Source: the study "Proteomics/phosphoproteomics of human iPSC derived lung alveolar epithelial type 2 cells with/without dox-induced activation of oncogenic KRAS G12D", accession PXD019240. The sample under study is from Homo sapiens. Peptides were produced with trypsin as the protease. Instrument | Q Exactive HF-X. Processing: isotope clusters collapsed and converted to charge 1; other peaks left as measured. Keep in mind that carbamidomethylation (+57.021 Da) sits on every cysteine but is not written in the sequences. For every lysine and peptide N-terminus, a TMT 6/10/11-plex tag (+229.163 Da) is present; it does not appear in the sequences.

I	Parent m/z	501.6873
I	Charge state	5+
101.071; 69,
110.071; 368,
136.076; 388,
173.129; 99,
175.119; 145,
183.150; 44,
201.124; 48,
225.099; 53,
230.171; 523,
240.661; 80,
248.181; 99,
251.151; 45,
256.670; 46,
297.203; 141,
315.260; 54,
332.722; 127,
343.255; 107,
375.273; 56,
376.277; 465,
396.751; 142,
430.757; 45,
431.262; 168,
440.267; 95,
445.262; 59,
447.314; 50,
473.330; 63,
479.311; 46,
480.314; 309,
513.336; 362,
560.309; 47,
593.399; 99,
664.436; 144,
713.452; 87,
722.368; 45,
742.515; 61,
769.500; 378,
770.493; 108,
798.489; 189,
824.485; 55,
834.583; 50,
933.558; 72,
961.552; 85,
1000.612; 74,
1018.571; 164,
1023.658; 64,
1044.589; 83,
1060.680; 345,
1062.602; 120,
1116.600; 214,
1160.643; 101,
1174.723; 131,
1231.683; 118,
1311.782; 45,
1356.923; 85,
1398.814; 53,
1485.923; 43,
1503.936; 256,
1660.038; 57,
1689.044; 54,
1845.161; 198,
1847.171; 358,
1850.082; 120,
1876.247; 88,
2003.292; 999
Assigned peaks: 110.071 immonium H; 136.076 immonium Y; 230.171 intact tag; 376.277 y1; 445.262 b3; 722.368 b5; 834.583 y3; 1060.680 y5; 1174.723 y6; 1311.782 y7; 1398.814 y8
Assignment: ASGNYATVISHNPETKK (prob. 99%)
Modified residues: only the fixed ones; Elemental formula: C102[13C]12H185N26[15N]3O33; Intensity explained: 26%; Bond coverage: 8 of 16; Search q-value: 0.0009; Source protein: Large ribosomal subunit protein uL2 (RPL8, P62917); Precursor neutral mass: 2503.400 Da